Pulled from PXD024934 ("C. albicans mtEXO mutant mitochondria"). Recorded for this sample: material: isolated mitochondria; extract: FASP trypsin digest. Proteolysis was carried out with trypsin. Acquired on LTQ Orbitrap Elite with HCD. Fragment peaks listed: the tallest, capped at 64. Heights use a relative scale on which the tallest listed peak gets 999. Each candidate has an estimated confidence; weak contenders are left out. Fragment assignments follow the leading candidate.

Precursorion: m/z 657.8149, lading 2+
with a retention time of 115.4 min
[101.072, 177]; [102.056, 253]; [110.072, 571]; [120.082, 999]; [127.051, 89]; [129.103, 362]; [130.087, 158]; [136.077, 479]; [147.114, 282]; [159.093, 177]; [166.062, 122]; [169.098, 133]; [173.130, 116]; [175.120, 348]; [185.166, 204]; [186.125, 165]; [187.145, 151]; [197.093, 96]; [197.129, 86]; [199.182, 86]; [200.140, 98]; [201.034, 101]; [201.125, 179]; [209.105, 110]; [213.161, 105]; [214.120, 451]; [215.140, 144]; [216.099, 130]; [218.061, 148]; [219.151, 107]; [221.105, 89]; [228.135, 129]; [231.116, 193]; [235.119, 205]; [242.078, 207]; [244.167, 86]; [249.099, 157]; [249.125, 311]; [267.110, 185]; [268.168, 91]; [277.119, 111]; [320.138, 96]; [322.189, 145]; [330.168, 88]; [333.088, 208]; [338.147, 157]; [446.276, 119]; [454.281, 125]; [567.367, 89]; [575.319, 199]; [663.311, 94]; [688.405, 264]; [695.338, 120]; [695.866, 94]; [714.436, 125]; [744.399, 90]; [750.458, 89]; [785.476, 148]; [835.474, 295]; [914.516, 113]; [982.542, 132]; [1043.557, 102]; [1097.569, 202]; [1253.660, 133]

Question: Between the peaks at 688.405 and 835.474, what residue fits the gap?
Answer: A difference of 147.069 is observed; it matches phenylalanine (F), residue mass 147.068.

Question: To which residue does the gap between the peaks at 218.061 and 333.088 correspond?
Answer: The separation is 115.027, consistent with aspartate (D) at residue mass 115.027.

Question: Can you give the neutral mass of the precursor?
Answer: Applying (m/z − 1.00728) × 2 yields 1313.615 Da.

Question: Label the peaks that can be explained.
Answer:
ion	m/z
y1+ +R	175.120
y4+ +SLA	446.276
y5+ +E	575.319
y6+ +I	688.405
y7+ +F	835.474
y8+ +F	982.542
y9+ +D	1097.569
b2+ +GC[Carbamidomethyl]	218.061
b3+ +D	333.088
internal IES	330.168
immonium E	102.056
immonium F	120.082

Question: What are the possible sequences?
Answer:
1. GC[Carbamidomethyl]DFFIESLAR	near certain, 99%

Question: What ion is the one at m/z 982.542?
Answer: Assignment for m/z 982.542: y8+, i.e. the last 8 residues (FFIESLAR), charge 1+.